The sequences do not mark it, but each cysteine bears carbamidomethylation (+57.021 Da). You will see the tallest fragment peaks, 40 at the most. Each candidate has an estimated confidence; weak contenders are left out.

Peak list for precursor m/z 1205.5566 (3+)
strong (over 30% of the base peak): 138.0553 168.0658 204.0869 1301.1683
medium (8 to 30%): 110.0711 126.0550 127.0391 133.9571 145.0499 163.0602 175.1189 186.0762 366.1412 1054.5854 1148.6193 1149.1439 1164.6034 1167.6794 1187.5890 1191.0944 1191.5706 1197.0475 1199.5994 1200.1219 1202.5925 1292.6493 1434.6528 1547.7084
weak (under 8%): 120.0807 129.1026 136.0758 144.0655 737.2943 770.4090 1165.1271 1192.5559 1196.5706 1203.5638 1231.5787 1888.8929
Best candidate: no reliable match
Observed mass: 3613.648 Da

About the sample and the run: The biological source of the sample is Homo sapiens. Experimental condition: material: integrin adhesion complexes from keratinocytes; time: 72 h culture; extract: DTBP-crosslinked integrin adhesion complex isolation, in-gel trypsin digestion. Proteins were cut into peptides with trypsin. Instrument of acquisition: Q Exactive HF.